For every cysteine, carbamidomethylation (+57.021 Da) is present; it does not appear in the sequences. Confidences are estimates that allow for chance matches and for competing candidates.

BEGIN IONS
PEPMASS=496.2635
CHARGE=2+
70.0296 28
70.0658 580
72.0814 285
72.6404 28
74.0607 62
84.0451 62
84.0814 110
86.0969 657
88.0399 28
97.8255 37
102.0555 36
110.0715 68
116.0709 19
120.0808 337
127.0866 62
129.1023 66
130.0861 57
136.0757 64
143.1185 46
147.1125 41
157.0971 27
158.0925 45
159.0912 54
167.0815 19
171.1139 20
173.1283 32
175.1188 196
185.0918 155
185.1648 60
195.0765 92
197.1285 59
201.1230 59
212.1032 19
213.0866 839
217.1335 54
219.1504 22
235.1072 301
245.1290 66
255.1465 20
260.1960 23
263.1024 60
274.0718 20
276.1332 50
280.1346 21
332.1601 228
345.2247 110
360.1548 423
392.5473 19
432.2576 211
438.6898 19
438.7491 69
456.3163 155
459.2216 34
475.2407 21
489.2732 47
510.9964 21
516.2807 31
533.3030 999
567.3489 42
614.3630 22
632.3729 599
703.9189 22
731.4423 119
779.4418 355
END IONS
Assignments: 70.07 is immonium P; 72.08 is immonium V; 74.06 is immonium T; 86.10 is immonium L/I; 88.04 is a1; 120.08 is immonium F; 143.12 is int(GL-CO); 158.09 is y1-NH3; 171.11 is int(GL); 173.13 is int(VT-CO); 175.12 is y1; 185.09 is a2; 195.08 is b2-H2O; 201.12 is int(VT); 213.09 is b2; 217.13 is int(PF-CO); 245.13 is int(PF); 332.16 is a3; 345.22 is y3; 360.15 is b3; 432.26 is y4; 438.75 is y8++; 459.22 is b4; 516.28 is y5-NH3; 533.30 is y5; 614.36 is y6-H2O; 632.37 is y6; 779.44 is y7
Candidate: (+27.99)-SPFVTSGLR (0.40) / (+27.99)-SPFVTSGIR (0.40) / S(+27.99)PFVTSGLR (0.05)
Neutral mass: 990.512 Da

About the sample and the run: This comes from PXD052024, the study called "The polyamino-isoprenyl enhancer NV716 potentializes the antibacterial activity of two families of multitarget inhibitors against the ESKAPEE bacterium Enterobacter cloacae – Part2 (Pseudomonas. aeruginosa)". Sample source (organism): Pseudomonas aeruginosa BWHPSA046. Sample details: strain: PAO1; material: total cell lysate; extract: streptavidin enrichment of desthiobiotin-clicked proteins. Digestion protease: trypsin. What were the spectra measured on? Q Exactive Plus. Fragment m/z values are singly charged equivalents where a charge could be assigned, and as recorded otherwise.